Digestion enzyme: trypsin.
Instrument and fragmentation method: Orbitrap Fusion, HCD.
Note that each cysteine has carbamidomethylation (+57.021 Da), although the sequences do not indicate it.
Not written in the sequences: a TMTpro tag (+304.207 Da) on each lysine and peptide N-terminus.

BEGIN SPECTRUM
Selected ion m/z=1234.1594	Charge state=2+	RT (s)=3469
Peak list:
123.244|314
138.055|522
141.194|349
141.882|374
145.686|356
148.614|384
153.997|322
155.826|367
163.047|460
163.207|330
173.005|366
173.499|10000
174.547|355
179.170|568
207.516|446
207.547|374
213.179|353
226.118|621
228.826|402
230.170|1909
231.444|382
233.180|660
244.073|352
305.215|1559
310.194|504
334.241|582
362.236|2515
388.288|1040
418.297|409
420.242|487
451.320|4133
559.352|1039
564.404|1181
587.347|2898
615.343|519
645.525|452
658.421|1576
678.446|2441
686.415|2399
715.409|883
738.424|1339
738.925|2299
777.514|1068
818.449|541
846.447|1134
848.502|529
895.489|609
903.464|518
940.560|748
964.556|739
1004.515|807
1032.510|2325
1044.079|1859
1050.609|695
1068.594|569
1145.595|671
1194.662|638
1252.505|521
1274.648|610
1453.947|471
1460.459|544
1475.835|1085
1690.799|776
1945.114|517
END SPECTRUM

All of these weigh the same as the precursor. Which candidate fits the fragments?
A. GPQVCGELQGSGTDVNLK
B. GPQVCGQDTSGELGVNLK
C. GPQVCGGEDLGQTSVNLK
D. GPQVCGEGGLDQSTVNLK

A

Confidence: 99%
Peak labels: 451.320 y1, 564.404 y2, 678.446 y3, 777.514 y4, 1050.609 y7, 1194.662 y9, 362.236 b1, 587.347 b3, 686.415 b4, 846.447 b5, 903.464 b6, 1032.510 b7, 1145.595 b8, 1690.799 b14, 334.241 a1, 559.352 a3, 658.421 a4, 818.449 a5, 1004.515 a7, 305.215 tag ion